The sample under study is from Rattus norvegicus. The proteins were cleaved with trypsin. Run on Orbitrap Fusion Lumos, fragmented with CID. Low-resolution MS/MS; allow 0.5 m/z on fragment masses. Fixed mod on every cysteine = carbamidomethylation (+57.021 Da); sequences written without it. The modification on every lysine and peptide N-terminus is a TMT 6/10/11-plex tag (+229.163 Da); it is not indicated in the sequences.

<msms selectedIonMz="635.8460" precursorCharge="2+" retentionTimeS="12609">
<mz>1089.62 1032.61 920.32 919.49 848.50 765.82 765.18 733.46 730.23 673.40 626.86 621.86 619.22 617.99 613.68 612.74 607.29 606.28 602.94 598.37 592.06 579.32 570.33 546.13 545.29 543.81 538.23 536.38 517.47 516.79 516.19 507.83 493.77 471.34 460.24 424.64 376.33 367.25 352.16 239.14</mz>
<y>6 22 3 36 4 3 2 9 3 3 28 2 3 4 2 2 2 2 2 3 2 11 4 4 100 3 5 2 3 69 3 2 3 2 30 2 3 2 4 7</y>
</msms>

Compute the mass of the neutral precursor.
Result 1269.677 Da; calc: (m/z − 1.00728) × 2.

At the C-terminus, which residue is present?
Y, that is, tyrosine.

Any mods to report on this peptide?
No, there is none to report.

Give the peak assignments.
239.14 y2, 352.16 y3, 538.23 y5, 471.34 b2, 733.46 b4, 848.50 b5, 919.49 b6, 1032.61 b7, 1089.62 b8, 606.28 a3, 626.86 prec-H2O++, 920.32 b6 13C

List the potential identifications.
  LQYVDALGY | almost certain